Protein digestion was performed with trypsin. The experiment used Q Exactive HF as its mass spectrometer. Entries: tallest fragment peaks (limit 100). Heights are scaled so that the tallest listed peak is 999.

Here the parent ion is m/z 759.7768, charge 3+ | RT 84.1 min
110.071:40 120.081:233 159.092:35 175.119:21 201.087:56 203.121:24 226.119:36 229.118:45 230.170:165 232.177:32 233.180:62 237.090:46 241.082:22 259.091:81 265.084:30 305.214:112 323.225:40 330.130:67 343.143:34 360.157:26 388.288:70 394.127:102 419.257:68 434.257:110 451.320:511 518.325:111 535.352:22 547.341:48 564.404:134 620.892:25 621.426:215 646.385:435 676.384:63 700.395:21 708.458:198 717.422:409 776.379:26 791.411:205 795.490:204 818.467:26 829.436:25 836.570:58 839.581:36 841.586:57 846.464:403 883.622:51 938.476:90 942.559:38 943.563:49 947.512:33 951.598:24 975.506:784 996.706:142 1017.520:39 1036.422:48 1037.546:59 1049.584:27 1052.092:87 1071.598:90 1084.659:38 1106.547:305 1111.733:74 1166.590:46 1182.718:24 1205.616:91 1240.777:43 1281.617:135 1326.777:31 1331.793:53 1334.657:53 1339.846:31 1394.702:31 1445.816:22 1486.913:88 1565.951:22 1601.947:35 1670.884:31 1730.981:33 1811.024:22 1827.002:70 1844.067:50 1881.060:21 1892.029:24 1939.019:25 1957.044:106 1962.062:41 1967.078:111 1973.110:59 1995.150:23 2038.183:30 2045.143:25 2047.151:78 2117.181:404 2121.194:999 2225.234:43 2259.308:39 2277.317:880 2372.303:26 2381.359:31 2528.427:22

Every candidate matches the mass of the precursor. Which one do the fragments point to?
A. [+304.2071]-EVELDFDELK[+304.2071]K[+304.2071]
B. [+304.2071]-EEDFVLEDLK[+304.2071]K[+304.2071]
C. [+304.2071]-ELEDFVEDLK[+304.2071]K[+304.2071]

[+304.2071]-ELEDFVEDLK[+304.2071]K[+304.2071], labeled C.

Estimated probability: 99%
Peak labels: Imm-F at 120.081, whole tag at 305.214, b1 at 434.257, y1 at 451.320, b2 at 547.341, y5++ at 620.892, b3 at 676.384, b4 at 791.411, y2 at 883.622, b5 at 938.476, y3 at 996.706, b6 at 1037.546, y4 at 1111.733, b7 at 1166.590, y5 at 1240.777, b8 at 1281.617, y6 at 1339.846, b9 at 1394.702, y7 at 1486.913, y8 at 1601.947, y9 at 1730.981, b10 at 1827.002, y10 at 1844.067, parent at 2277.317